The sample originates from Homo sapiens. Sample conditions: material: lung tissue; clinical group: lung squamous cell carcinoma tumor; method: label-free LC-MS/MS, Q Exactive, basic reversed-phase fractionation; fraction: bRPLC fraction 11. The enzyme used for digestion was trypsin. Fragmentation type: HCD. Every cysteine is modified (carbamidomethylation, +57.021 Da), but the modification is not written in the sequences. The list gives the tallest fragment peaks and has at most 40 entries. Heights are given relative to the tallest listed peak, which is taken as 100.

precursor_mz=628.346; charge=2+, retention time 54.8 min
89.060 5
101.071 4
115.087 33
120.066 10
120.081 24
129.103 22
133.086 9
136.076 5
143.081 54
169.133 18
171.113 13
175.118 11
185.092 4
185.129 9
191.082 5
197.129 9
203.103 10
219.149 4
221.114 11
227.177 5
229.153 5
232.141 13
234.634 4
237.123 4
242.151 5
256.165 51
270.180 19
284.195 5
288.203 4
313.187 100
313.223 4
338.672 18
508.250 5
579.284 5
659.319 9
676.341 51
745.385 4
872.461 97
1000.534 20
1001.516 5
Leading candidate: (+43.01)-VLGAPVPAFEGR, near certain
Modifications: carbamylation on the N-terminus
Elemental formula: C57H90N16O16
Calculated monoisotopic mass: 1254.6721 Da
Matched intensity: 74%
Taxon: Homo sapiens
Measured neutral mass: 1254.677 Da
Fragment annotation: y1 175.12, y2 232.14, y4 508.25, y5 579.28, y6 676.34, y6²⁺ 338.67, y8 872.46, b1 143.08, b2 256.17, b3 313.19, y6-NH3 659.32, a1 115.09, internal PV-CO 169.13, internal LG 171.11, internal PV 197.13, internal LGA 242.15, imm F 120.08